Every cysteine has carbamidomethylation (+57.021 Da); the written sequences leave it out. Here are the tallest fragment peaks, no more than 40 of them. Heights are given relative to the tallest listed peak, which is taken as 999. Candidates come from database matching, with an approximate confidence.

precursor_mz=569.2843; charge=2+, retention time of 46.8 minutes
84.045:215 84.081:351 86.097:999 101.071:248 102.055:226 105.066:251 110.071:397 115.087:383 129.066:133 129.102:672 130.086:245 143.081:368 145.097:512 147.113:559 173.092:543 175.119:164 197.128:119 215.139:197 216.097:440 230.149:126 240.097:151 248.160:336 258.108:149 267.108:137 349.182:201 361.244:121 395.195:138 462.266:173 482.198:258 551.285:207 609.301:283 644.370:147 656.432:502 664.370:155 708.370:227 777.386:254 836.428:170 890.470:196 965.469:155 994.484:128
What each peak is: imm(L/I) = 86.097, b2 = 173.092, a2 = 145.097, y5 = 609.301, imm(Q) = 101.071, y6 = 708.370, imm(E) = 102.055, imm(E-H2O) = 84.045, y3 = 349.182, y4 = 462.266, y7 = 836.428, y1 = 175.119, y8 = 965.469, y6-CH4SO = 644.370
Proposed sequence: TAEQVM[Oxidation]ISSR
How sure: 99%
Modified residues: oxidation on M6; Explained intensity: 38%; Bonds covered: 7 of 9; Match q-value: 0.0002; Protein: Flavin-containing monooxygenase 3 (FMO3, P31513); Position in protein: 206-215; Organism: Homo sapiens; Residues the ladder does not order: T1-A2

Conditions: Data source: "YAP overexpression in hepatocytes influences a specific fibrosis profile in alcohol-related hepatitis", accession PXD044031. Species sampled: Homo sapiens. The study examines fibrogenesis in severe alcohol-related hepatitis and how YAP-activated hepatocytes influence myofibroblast stimulation. Bulk proteomics compared soluble and insoluble protein fractions of liver tissue from patients with severe alcohol-related hepatitis, alcohol-related cirrhosis and healthy controls. Experimental condition: material: liver tissue; extract: insoluble fraction (RIPA pellet re-extraction). For digestion, trypsin was used. Instrument: Q Exactive Plus; fragmentation: HCD.